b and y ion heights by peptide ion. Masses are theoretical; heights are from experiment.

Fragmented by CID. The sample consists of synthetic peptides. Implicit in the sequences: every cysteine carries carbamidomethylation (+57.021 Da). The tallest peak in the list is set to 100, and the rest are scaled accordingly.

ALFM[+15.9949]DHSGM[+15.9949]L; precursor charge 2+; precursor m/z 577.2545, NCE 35
185.128 6 b2
279.137 4 y2
332.197 6 b3
336.159 2 y3
409.679 3 b7^2
423.191 7 y4
438.189 7 b8^2
479.232 19 b4
485.194 100 y8^2
511.707 91 b9^2
541.736 8 y9^2
560.250 8 y5
594.259 3 b5
675.277 12 y6
731.318 12 b6
818.350 4 b7
822.312 19 y7
875.372 9 b8
969.380 35 y8
1022.407 8 b9

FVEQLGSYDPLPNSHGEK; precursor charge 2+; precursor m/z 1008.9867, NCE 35
333.177 2 y3
376.187 2 b3
470.236 4 y4
504.245 5 b4
547.267 2 y10^2
557.268 3 y5
617.329 8 b5
628.799 1 y11^2
671.311 3 y6
672.315 2 y12^2
674.351 4 b6
700.826 3 y13^2
757.368 4 y14^2
761.383 4 b7
768.363 35 y7
821.397 7 y15^2
842.902 2 b15^2
881.448 5 y8
885.918 15 y16^2
924.446 10 b8
935.453 6 y17^2
978.500 100 y9
1039.473 14 b9
1093.527 16 y10
1136.526 1 b10
1249.610 9 b11
1256.591 8 y11
1343.623 7 y12
1346.663 3 b12
1400.644 27 y13
1460.706 5 b13
1513.728 8 y14
1547.738 2 b14
1684.797 3 b15
1770.829 1 y16

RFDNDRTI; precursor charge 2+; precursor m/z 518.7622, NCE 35
233.150 3 y2
304.177 19 b2
367.177 3 y6^2
389.251 45 y3
402.691 26 b6^2
419.204 100 b3
440.712 16 y7^2
453.215 31 b7^2
504.278 12 y4
618.321 88 y5
648.274 26 b5
733.348 22 y6
880.416 7 y7
905.422 2 b7

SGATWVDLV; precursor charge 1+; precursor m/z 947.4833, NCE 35
503.225 8 b5
602.293 27 b6
631.345 6 y5
717.320 25 b7
732.393 4 y6
803.430 1 y7
830.404 100 b8

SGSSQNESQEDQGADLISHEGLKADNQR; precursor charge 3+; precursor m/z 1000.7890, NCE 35
417.220 16 y3
447.183 2 b5
451.246 2 y8^2
515.767 3 y9^2
532.247 4 y4
561.226 2 b6
584.297 6 y10^2
603.284 11 y5
627.813 32 y11^2
684.355 10 y12^2
690.269 6 b7
731.379 10 y6
740.897 29 y13^2
777.301 2 b8
798.410 14 y14^2
833.929 5 y15^2
844.464 3 y7
862.440 32 y16^2
901.485 17 y8
905.360 4 b9
926.469 43 y17^2
983.982 35 y18^2
1030.528 9 y9
1034.402 3 b10
1048.504 35 y19^2
1050.441 4 b20^2
1112.533 19 y20^2
1149.429 16 b11
1156.049 100 y21^2
1167.587 2 y10
1199.541 2 b23^2
1220.570 33 y22^2
1235.060 1 b24^2
1254.619 7 y11
1277.488 57 b12
1292.573 21 b25^2
1334.509 4 b13
1341.621 4 y24^2
1367.703 2 y12
1385.137 4 y25^2
1405.546 2 b14
1413.624 2 b27^2
1480.787 4 y13
1520.573 4 b15
1633.657 1 b16
1746.741 3 b17

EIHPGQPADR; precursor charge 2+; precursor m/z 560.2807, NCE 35
175.119 12 y1
370.688 5 y7^2
380.193 43 b3
439.217 43 y8^2
458.236 21 y4
495.759 24 y9^2
534.267 2 b5
643.316 5 y6
662.326 5 b6
740.369 100 y7
877.427 2 y8
945.442 7 b9

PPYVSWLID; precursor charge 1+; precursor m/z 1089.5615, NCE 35
358.176 10 b3
360.213 1 y3
457.245 40 b4
544.277 14 b5
633.324 1 y5
730.356 13 b6
843.440 81 b7
895.456 2 y7
956.524 100 b8
992.509 4 y8

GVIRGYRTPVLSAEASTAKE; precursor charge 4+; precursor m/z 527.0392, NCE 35
276.155 3 y2
303.658 3 y6^2
347.193 13 y3
433.923 7 b12^3
448.240 17 y4
452.262 33 b8^2
457.602 7 b13^3
483.304 3 b5
500.788 53 b9^2
535.272 27 y5
550.322 13 b10^2
553.290 23 y11^2
586.988 3 b17^3
606.309 40 y6
610.667 10 b18^3
650.380 33 b12^2
653.365 47 b19^3
685.899 33 b13^2
735.352 7 y7
750.420 100 b14^2
785.939 23 b15^2
829.455 3 b16^2
879.979 3 b17^2
915.497 70 b18^2

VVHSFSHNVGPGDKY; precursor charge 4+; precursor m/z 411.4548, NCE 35
182.081 2 y1
290.142 51 y5^2
303.484 10 b8^3
310.176 2 y2
318.653 11 y6^2
336.203 37 b3
355.514 65 b10^3
368.187 1 y7^2
397.701 5 b7^2
425.203 5 y3
436.539 2 y12^3
454.722 18 b8^2
482.225 61 y4
487.913 1 b14^3
493.738 4 y9^2
504.257 15 b9^2
515.248 29 y14^3
532.767 100 b10^2
537.254 3 y10^2
579.277 36 y5
581.294 2 b11^2
636.299 16 y6
654.304 1 y12^2
667.318 2 b13^2

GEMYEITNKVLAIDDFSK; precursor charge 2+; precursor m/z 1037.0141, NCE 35
318.112 1 b3
381.213 27 y3
481.175 4 b4
496.240 34 y4
568.322 1 y10^2
583.282 2 b10^2
610.218 12 b5
611.267 63 y5
625.343 3 y11^2
639.824 3 b11^2
675.867 8 y12^2
723.302 14 b6
724.351 33 y6
731.884 4 b13^2
732.409 9 y13^2
789.398 2 b14^2
795.388 87 y7
796.930 21 y14^2
824.349 11 b7
878.462 18 y15^2
908.472 82 y8
920.445 9 b16^2
938.392 11 b8
943.982 67 y16^2
963.961 10 b17^2
1007.541 67 y9
1008.503 34 y17^2
1066.487 6 b9
1135.636 30 y10
1165.556 49 b10
1249.679 47 y11
1278.640 53 b11
1349.677 33 b12
1350.726 100 y12
1462.761 52 b13
1463.810 38 y13
1577.788 38 b14
1592.853 17 y14
1692.815 33 b15
1755.916 4 y15
1839.883 11 b16
1926.915 4 b17

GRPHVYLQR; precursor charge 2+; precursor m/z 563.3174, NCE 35
175.119 6 y1
214.130 16 b2
303.178 2 y2
355.690 4 b6^2
408.230 7 y6^2
412.232 5 b7^2
416.262 3 y3
448.242 7 b4
456.756 28 y7^2
476.262 10 b8^2
534.807 11 y8^2
547.310 12 b5
579.325 13 y4
678.393 15 y5
710.373 8 b6
815.452 5 y6
823.457 10 b7
912.505 100 y7
951.516 26 b8

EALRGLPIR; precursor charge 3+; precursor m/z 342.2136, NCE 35
193.132 11 y3^2
288.203 1 y2
320.692 1 b6^2
356.235 2 y6^2
385.256 100 y3

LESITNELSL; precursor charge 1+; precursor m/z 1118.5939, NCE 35
443.250 3 b4
461.261 2 y4
544.298 6 b5
575.304 9 y5
658.341 34 b6
676.351 35 y6
787.383 61 b7
789.435 12 y7
876.467 24 y8
900.467 100 b8
987.499 98 b9
1005.510 6 y9

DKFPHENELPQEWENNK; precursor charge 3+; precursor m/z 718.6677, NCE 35
244.129 4 b2
244.629 2 b4^2
261.156 2 y2
345.664 2 y5^2
375.199 6 y3
377.680 1 b6^2
391.198 6 b3
434.701 3 b7^2
474.215 2 y7^2
488.250 2 b4
499.222 10 b8^2
504.241 7 y4
522.741 100 y8^2
555.764 50 b9^2
579.283 7 y9^2
604.291 8 b10^2
625.309 9 b5
643.804 2 y10^2
668.320 12 b11^2
690.321 26 y5
700.826 24 y11^2
732.841 8 b12^2
754.352 6 b6
765.347 2 y12^2
819.363 15 y6
825.881 7 b13^2
833.876 7 y13^2
868.395 5 b7
882.403 34 y14^2
890.402 10 b14^2
947.422 21 y7
955.937 34 y15^2
997.437 7 b8
1004.445 6 b16^2
1019.984 3 y16^2
1044.474 72 y8
1110.521 40 b9
1157.559 4 y9